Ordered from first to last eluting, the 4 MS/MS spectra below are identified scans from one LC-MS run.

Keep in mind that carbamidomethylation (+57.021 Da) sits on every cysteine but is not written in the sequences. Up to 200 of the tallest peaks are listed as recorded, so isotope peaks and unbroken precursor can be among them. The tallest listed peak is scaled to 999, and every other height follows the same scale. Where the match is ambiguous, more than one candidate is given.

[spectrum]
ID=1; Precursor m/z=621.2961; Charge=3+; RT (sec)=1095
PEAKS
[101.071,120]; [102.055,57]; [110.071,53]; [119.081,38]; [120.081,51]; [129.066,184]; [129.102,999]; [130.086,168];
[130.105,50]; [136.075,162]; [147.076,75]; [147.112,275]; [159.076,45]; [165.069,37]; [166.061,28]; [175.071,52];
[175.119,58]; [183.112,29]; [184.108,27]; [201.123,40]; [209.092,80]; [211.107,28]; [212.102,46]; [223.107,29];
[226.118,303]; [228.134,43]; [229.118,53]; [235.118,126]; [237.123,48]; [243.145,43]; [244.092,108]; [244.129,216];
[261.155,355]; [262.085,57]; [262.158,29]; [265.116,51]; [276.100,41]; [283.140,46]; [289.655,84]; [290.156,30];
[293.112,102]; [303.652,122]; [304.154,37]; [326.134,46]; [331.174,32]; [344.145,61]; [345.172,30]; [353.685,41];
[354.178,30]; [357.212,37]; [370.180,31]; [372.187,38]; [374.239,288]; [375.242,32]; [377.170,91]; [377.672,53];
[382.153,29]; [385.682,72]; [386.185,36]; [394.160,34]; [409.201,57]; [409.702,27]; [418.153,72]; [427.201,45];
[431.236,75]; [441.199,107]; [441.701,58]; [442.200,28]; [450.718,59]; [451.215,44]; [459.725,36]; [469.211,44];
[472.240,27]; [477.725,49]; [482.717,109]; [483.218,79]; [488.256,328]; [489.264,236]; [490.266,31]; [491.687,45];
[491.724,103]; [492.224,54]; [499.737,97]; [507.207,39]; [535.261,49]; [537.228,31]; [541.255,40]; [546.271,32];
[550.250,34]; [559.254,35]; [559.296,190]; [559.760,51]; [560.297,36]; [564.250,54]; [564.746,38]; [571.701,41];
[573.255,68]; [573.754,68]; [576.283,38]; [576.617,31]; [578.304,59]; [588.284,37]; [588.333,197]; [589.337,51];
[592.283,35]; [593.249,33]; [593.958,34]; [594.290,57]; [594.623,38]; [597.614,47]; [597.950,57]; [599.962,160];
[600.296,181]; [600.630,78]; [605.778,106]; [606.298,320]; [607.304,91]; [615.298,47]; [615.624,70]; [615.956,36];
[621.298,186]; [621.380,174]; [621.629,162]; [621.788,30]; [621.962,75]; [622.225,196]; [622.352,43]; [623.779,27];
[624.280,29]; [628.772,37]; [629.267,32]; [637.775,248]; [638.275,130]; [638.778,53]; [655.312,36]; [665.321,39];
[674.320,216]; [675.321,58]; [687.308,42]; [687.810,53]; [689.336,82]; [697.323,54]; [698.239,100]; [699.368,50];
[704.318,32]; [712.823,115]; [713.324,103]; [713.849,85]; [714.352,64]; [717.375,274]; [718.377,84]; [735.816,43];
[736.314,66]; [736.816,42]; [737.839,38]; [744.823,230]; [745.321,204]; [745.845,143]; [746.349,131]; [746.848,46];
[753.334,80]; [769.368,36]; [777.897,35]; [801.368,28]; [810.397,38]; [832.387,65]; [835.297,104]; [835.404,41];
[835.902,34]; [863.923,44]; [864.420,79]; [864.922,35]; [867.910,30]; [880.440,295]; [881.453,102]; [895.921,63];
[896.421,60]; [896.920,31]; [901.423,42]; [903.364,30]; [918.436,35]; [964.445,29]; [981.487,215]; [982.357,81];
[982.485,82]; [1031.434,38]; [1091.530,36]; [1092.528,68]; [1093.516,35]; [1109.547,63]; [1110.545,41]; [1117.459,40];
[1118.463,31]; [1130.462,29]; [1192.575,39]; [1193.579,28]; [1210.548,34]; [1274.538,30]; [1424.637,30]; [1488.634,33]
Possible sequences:
1. AGDKPHM[+15.9949]QTYEVDLNK (prob. 0.99)
Mass error: -0.6 ppm
Explained intensity: 67%
Peak assignments: 101.071 = a2 | 102.055 = imm E | 110.071 = imm H | 129.066 = b2 | 129.102 = y1-H2O | 130.086 = y1-NH3 | 130.105 = y1-H2O+i | 136.075 = imm Y | 147.112 = y1 | 201.123 = internal-EV-CO | 211.107 = internal-EV-H2O | 226.118 = b5-H2O²⁺ | 228.134 = internal-LN | 229.118 = internal-EV | 235.118 = internal-PH | 237.123 = internal-TY-CO | 243.145 = y2-H2O | 244.092 = b3 | 244.129 = y2-NH3 | 261.155 = y2 | 262.158 = y2+i | 265.116 = internal-TY | 276.100 = internal-M[+15.9949]Q | 293.112 = internal-YE | 303.652 = b6²⁺ | 304.154 = b6²⁺+i | 326.134 = internal-EVD-H2O | 344.145 = internal-EVD | 354.178 = b4-H2O | 357.212 = y3-NH3 | 372.187 = b4 | 374.239 = y3 | 375.242 = y3+i | 377.170 = b7²⁺ | 377.672 = b7²⁺+i | 382.153 = internal-PHM[+15.9949] | 394.160 = internal-TYE | 441.199 = b8²⁺ | 441.701 = b8²⁺+i | 442.200 = b8²⁺+2i | 472.240 = y4-NH3 | 482.717 = b9-H2O²⁺ | 483.218 = b9-H2O²⁺+i | 491.724 = b9²⁺ | 492.224 = b9²⁺+i | 507.207 = internal-YEVD | 546.271 = y9-H2O²⁺ | 564.250 = b10-H2O²⁺ | 573.255 = b10²⁺ | 573.754 = b10²⁺+i | 578.304 = a6 | 588.284 = b6-H2O | 588.333 = y5 | 589.337 = y5+i | 597.614 = y15³⁺ | 597.950 = y15³⁺+i | 599.962 = p-CH4SO³⁺ | 600.296 = p-CH4SO³⁺+i | 600.630 = p-CH4SO³⁺+2i | 606.298 = b6 | 607.304 = b6+i | 615.298 = p-H2O³⁺ | 615.624 = p-NH3³⁺ | 615.956 = p-NH3³⁺+i | 621.298 = p³⁺ | 621.629 = p³⁺+i | 621.962 = p³⁺+2i | 628.772 = b11-H2O²⁺ | 637.775 = b11²⁺ | 638.275 = b11²⁺+i | 638.778 = b11²⁺+2i | 665.321 = y11-CH4SO²⁺ | 687.308 = b12²⁺ | 687.810 = b12²⁺+i | 689.336 = b7-CH4SO | 697.323 = y11²⁺ | 699.368 = y6-H2O | 713.849 = y12-CH4SO²⁺ | 714.352 = y12-CH4SO²⁺+i | 717.375 = y6 | 718.377 = y6+i | 735.816 = b13-H2O²⁺ | 736.314 = b7-NH3 | 744.823 = b13²⁺ | 745.321 = b13²⁺+i | 745.845 = y12²⁺ | 746.349 = y12²⁺+i | 746.848 = y12²⁺+2i | 753.334 = b7 | 801.368 = b14²⁺ | 863.923 = y15-CH4SO²⁺ | 864.420 = y15-CH4SO²⁺+i | 864.922 = y15-CH4SO²⁺+2i | 880.440 = y7 | 895.921 = y15²⁺ | 896.421 = y15²⁺+i | 896.920 = y15²⁺+2i | 918.436 = b9-CH4SO | 981.487 = y8 | 982.485 = y8+i | 1091.530 = y9-H2O | 1092.528 = y9-NH3 | 1109.547 = y9 | 1110.545 = y9+i | 1192.575 = y10-CH4SO | 1193.579 = y10-CH4SO+i | 1210.548 = b11-CH4SO | 1274.538 = b11 | 1424.637 = b13-CH4SO | 1488.634 = b13

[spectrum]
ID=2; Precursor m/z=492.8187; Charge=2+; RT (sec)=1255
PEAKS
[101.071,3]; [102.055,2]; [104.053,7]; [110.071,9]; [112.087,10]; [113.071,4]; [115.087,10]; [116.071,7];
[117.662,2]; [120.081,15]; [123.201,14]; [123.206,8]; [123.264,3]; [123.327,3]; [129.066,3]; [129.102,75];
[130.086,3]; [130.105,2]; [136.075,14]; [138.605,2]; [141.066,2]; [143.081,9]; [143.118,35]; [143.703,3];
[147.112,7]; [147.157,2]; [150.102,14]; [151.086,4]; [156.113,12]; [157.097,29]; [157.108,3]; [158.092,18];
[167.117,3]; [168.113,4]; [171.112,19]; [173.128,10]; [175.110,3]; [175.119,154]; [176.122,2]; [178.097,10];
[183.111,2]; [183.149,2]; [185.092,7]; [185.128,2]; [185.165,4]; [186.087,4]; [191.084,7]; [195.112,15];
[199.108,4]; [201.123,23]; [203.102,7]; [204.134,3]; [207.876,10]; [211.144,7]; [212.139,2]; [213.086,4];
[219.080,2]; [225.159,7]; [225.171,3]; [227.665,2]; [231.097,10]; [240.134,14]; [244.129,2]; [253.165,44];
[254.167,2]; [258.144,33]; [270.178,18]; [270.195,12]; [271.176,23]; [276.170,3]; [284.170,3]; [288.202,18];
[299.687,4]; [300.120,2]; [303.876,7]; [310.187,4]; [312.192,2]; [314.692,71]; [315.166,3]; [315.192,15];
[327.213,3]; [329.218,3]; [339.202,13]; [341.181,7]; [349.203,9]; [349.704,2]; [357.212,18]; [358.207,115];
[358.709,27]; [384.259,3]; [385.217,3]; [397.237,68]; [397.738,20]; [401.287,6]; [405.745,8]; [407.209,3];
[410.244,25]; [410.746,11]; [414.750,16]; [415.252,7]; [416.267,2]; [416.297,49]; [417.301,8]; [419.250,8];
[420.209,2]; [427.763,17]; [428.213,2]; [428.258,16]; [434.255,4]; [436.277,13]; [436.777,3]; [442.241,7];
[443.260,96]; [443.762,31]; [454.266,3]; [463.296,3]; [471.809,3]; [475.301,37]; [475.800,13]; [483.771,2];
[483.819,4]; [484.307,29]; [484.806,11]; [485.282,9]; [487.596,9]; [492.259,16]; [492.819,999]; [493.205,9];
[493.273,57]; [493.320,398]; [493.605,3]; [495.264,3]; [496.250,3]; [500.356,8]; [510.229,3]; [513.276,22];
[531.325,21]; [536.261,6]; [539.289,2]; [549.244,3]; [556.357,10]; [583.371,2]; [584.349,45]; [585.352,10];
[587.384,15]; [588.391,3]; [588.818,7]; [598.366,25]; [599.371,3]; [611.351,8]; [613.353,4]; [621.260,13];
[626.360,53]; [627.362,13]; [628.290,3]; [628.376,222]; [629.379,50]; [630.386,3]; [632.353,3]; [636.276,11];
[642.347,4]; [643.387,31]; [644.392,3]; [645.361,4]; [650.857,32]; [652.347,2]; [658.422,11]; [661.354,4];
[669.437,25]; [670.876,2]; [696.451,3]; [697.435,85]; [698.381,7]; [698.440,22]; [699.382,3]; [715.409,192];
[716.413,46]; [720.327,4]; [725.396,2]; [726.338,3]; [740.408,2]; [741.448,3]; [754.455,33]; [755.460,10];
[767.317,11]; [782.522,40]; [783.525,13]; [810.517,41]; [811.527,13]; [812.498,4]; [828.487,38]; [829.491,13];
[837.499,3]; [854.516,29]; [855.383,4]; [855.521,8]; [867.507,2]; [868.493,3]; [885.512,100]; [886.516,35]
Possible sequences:
1. LRGASVIIR (prob. 0.99)
Mass error: -1.2 ppm
Explained intensity: 48%
Peak assignments: 112.087 = imm R-NH3 | 157.108 = y1-H2O | 158.092 = y1-NH3 | 175.119 = y1 | 176.122 = y1+i | 240.134 = internal-ASV-H2O | 253.165 = b2-NH3 | 254.167 = b2-NH3+i | 258.144 = internal-ASV | 270.195 = b2 | 271.176 = y2-NH3 | 288.202 = y2 | 310.187 = b3-NH3 | 315.166 = internal-GASV | 327.213 = b3 | 384.259 = y3-NH3 | 401.287 = y3 | 427.763 = y8-NH3²⁺ | 436.277 = y8²⁺ | 436.777 = y8²⁺+i | 484.307 = p-NH3²⁺ | 484.806 = p-NH3²⁺+i | 485.282 = b5 | 492.819 = p²⁺ | 493.320 = p²⁺+i | 500.356 = y4 | 556.357 = a6 | 584.349 = b6 | 585.352 = b6+i | 587.384 = y5 | 588.391 = y5+i | 658.422 = y6 | 669.437 = a7 | 697.435 = b7 | 698.440 = b7+i | 782.522 = a8 | 783.525 = a8+i | 810.517 = b8 | 811.527 = b8+i | 854.516 = y8-NH3 | 855.521 = y8-NH3+i
Looks chimeric with: VGISPDKLR/2 at m/z 492.80, with 157.097 = b2 | 357.212 = b4 | 416.297 = y3 | 454.266 = b5 | 531.325 = y4 | 628.376 = y5 | 715.409 = y6 | 828.487 = y7 | 885.512 = y8

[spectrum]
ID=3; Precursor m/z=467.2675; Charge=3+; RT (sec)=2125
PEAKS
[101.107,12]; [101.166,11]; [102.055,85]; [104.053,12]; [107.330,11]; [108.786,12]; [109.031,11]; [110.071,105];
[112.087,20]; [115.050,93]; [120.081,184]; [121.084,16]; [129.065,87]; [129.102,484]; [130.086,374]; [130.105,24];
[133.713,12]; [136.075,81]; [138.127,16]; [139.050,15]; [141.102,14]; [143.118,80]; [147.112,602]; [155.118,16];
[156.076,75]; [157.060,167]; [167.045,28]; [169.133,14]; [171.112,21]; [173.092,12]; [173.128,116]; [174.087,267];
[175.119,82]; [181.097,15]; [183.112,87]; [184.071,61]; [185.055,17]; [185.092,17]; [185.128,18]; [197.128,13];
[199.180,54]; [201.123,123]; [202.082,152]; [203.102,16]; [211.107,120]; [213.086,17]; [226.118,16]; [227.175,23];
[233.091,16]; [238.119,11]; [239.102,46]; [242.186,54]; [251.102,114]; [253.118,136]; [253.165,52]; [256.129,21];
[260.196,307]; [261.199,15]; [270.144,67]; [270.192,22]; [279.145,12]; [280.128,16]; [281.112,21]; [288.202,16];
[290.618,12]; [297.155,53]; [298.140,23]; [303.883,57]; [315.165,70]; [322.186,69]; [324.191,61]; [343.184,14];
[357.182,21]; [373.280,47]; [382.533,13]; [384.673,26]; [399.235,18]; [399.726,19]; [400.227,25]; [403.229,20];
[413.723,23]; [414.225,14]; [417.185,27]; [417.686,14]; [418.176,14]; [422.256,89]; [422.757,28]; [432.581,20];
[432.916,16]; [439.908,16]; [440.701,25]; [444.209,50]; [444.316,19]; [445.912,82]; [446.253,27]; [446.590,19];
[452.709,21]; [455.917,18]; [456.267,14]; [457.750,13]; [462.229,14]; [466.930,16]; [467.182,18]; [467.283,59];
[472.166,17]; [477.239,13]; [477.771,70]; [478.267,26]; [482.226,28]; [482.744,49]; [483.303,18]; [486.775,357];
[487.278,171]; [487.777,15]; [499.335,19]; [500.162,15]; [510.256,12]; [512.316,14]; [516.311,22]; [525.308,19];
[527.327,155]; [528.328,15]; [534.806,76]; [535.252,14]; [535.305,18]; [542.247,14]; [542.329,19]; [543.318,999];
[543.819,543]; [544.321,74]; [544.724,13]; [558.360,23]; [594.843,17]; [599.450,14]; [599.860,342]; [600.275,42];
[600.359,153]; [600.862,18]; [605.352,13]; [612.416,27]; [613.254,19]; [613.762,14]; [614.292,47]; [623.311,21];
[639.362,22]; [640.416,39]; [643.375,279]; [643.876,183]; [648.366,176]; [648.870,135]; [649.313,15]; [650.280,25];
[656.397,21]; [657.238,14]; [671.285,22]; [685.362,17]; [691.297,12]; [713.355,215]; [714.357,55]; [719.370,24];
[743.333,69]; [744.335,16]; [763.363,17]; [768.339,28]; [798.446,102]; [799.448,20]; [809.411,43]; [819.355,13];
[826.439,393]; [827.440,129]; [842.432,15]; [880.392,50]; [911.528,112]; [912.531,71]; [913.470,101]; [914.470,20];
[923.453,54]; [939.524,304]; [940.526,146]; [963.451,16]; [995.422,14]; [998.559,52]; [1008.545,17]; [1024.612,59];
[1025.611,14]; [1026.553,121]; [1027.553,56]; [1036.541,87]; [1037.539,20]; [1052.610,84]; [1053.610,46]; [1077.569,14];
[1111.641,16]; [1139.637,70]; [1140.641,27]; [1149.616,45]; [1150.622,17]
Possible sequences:
1. NSLLERENALLK (prob. 0.99)
Mass error: -1.7 ppm
Explained intensity: 50%
Peak assignments: 101.107 = imm K | 102.055 = imm E | 112.087 = imm R-NH3 | 129.102 = y1-H2O | 130.086 = y1-NH3 | 130.105 = y1-H2O+i | 147.112 = y1 | 173.128 = internal-SL-CO | 174.087 = a2 | 183.112 = internal-SL-H2O | 184.071 = b2-H2O | 185.055 = b2-NH3 | 185.128 = internal-AL | 199.180 = internal-LL-CO | 201.123 = internal-SL | 202.082 = b2 | 227.175 = internal-LL | 242.186 = y2-H2O | 260.196 = y2 | 261.199 = y2+i | 297.155 = b3-H2O | 298.140 = b3-NH3 | 315.165 = b3 | 373.280 = y3 | 399.235 = internal-LER | 422.256 = y7²⁺ | 422.757 = y7²⁺+i | 444.316 = y4 | 477.771 = y8-H2O²⁺ | 478.267 = y8-NH3²⁺ | 486.775 = y8²⁺ | 487.278 = y8²⁺+i | 487.777 = y8²⁺+2i | 512.316 = internal-LLER | 534.806 = y9-NH3²⁺ | 535.305 = y9-NH3²⁺+i | 543.318 = y9²⁺ | 543.819 = y9²⁺+i | 544.321 = y9²⁺+2i | 558.360 = y5 | 599.860 = y10²⁺ | 600.359 = y10²⁺+i | 600.862 = y10²⁺+2i | 643.375 = y11²⁺ | 643.876 = y11²⁺+i | 842.432 = b7
Looks chimeric with: LRVTGLTEDHEYEFR/4 at m/z 466.98, with 175.119 = y1 | 270.192 = b2 | 322.186 = y2 | 527.327 = b5 | 614.292 = y4 | 640.416 = b6 | 743.333 = y5 | 880.392 = y6 | 995.422 = y7

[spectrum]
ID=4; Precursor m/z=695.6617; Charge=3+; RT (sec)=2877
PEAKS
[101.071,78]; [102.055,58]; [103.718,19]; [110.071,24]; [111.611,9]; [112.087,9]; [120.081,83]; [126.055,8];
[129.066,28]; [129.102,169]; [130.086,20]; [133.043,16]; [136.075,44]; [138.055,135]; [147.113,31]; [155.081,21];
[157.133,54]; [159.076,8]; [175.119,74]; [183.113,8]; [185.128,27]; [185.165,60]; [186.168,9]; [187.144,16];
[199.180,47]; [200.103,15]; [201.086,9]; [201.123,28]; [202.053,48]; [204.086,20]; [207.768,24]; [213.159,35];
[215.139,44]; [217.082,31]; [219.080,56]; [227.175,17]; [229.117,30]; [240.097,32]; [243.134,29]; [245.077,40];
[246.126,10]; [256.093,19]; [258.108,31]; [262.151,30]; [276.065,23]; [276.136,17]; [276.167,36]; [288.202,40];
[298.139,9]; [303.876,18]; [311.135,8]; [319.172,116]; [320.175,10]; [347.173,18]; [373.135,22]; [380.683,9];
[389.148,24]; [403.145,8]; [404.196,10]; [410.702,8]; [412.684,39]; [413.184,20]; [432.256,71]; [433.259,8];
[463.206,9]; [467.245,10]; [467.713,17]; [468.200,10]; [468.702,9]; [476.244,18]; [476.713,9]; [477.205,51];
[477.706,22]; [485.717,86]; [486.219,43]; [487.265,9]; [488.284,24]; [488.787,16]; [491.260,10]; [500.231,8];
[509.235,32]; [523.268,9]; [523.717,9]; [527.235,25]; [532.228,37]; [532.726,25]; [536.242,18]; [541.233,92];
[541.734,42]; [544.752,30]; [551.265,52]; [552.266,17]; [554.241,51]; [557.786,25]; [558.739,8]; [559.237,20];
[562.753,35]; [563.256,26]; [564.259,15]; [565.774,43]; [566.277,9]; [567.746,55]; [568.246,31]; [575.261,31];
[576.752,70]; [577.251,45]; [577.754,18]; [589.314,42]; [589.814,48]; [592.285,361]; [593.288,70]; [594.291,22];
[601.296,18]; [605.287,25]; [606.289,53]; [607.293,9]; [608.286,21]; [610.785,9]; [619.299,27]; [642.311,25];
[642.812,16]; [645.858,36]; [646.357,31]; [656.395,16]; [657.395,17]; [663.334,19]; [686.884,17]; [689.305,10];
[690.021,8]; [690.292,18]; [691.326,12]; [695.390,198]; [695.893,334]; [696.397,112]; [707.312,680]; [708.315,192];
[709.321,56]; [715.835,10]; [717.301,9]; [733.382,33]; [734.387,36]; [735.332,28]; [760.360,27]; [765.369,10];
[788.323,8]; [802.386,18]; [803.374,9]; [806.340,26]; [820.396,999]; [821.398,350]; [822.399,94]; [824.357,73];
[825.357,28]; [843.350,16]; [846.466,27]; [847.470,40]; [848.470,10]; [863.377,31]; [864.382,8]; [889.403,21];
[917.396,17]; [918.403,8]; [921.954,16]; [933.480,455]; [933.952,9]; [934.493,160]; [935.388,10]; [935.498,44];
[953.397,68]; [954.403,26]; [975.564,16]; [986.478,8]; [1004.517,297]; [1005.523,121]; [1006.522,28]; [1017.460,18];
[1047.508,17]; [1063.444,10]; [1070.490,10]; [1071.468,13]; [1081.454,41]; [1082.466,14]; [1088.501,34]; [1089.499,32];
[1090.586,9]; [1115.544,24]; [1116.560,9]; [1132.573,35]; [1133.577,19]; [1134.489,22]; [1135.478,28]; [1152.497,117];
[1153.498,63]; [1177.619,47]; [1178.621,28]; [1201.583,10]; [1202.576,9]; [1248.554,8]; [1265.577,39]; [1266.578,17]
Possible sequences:
1. AM[+15.9949]KGFGTDEQAIIDCLGSR (prob. 0.99)
Mass error: -1.6 ppm
Explained intensity: 67%
Peak assignments: 101.071 = imm Q | 102.055 = imm E | 112.087 = imm R-NH3 | 120.081 = imm F | 133.043 = imm C(cam) | 155.081 = b2-CH4SO | 157.133 = internal-AI-CO | 159.076 = internal-GT | 175.119 = y1 | 185.128 = internal-AI | 199.180 = internal-II-CO | 200.103 = internal-QA | 201.123 = internal-ID-CO | 217.082 = internal-TD | 219.080 = b2 | 227.175 = internal-II | 229.117 = internal-ID | 240.097 = internal-EQ-H2O | 245.077 = internal-DE | 258.108 = internal-EQ | 262.151 = y2 | 276.065 = internal-DC | 276.136 = b5²⁺ | 319.172 = y3 | 320.175 = y3+i | 347.173 = b3 | 373.135 = internal-DEQ | 389.148 = internal-IDC | 403.145 = internal-GTDE | 404.196 = b4 | 410.702 = y7²⁺ | 412.684 = b8²⁺ | 413.184 = b8²⁺+i | 432.256 = y4 | 433.259 = y4+i | 467.245 = y8²⁺ | 468.200 = b9-H2O²⁺ | 468.702 = b9-H2O²⁺+i | 477.205 = b9²⁺ | 477.706 = b9²⁺+i | 487.265 = b5-CH4SO | 523.268 = a5 | 532.228 = b10-H2O²⁺ | 532.726 = b10-H2O²⁺+i | 541.233 = b10²⁺ | 541.734 = b10²⁺+i | 551.265 = b5 | 552.266 = b5+i | 557.786 = y10-H2O²⁺ | 567.746 = b11-H2O²⁺ | 568.246 = b11-H2O²⁺+i | 575.261 = y5-NH3 | 576.752 = b11²⁺ | 577.251 = b11²⁺+i | 577.754 = b11²⁺+2i | 592.285 = y5 | 593.288 = y5+i | 594.291 = y5+2i | 608.286 = b6 | 689.305 = y6-H2O | 690.292 = y6-NH3 | 691.326 = b7-H2O | 707.312 = y6 | 708.315 = y6+i | 709.321 = y6+2i | 760.360 = b8-CH4SO | 802.386 = y7-H2O | 803.374 = y7-NH3 | 806.340 = b8-H2O | 820.396 = y7 | 821.398 = y7+i | 822.399 = y7+2i | 824.357 = b8 | 825.357 = b8+i | 889.403 = b9-CH4SO | 933.480 = y8 | 933.952 = y17²⁺ | 935.388 = b9-H2O | 953.397 = b9 | 954.403 = b9+i | 1004.517 = y9 | 1005.523 = y9+i | 1006.522 = y9+2i | 1017.460 = b10-CH4SO | 1063.444 = b10-H2O | 1081.454 = b10 | 1082.466 = b10+i | 1088.501 = b11-CH4SO | 1089.499 = b11-CH4SO+i | 1115.544 = y10-NH3 | 1132.573 = y10 | 1133.577 = y10+i | 1134.489 = b11-H2O | 1135.478 = b11-NH3 | 1152.497 = b11 | 1153.498 = b11+i | 1201.583 = b12-CH4SO | 1202.576 = b12-CH4SO+i | 1248.554 = b12-NH3 | 1265.577 = b12 | 1266.578 = b12+i

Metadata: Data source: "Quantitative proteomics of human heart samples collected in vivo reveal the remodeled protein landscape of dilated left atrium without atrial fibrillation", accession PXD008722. The sample is from Homo sapiens. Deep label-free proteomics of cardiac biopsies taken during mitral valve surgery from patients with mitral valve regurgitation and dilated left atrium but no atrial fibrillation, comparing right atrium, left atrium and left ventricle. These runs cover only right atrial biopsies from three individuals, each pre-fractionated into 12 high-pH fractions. Sample details: material: right atrium biopsy; clinical group: mitral valve regurgitation; fraction: 12. The proteins underwent trypsin digestion. The peptide ions were fragmented by HCD; the mass spectrometer was Q Exactive.